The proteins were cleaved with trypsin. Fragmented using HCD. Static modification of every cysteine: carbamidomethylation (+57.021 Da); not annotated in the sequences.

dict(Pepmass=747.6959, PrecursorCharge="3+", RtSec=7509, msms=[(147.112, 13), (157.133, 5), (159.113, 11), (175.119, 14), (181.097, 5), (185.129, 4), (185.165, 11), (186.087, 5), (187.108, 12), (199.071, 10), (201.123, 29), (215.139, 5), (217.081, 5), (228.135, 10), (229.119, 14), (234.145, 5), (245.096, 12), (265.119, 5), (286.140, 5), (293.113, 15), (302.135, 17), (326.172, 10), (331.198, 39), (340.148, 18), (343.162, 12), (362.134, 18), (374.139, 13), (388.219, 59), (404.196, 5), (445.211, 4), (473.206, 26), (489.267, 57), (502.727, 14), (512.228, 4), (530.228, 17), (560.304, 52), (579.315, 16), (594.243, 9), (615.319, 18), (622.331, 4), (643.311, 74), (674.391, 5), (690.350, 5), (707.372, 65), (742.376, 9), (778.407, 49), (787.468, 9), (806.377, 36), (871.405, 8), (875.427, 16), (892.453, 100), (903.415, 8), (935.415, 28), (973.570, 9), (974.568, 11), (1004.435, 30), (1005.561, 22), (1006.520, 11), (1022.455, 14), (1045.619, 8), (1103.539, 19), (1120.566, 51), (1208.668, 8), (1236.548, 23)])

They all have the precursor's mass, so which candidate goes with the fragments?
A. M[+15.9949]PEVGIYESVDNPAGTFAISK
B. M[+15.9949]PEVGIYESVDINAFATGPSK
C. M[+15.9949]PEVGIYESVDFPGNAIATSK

B; M[+15.9949]PEVGIYESVDINAFATGPSK.

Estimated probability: 99%
Ion assignments:
- 147.112: y1
- 234.145: y2
- 331.198: y3
- 388.219: y4
- 489.267: y5
- 560.304: y6
- 707.372: y7
- 778.407: y8
- 892.453: y9
- 1120.566: y11
- 245.096: b2
- 374.139: b3
- 473.206: b4
- 530.228: b5
- 643.311: b6
- 806.377: b7
- 935.415: b8
- 1022.455: b9
- 1236.548: b11
- 690.350: y7-NH3
- 875.427: y9-NH3
- 1103.539: y11-NH3
- 181.097: b2-CH4SO
- 579.315: b6-CH4SO
- 742.376: b7-CH4SO
- 1004.435: b9-H2O
- 445.211: a4
- 615.319: a6
- 159.113: int(SV-CO)
- 186.087: int(NA)
- 187.108: int(SV)
- 199.071: int(ES-H2O)
- 201.123: int(EV-CO)
- 217.081: int(ES)
- 228.135: int(IN)
- 229.119: int(EV)
- 265.119: int(YE-CO)
- 286.140: int(EVG)
- 293.113: int(YE)
- 302.135: int(SVD)
- 326.172: int(PEV)
- 343.162: int(DIN)
- 404.196: int(NAFA)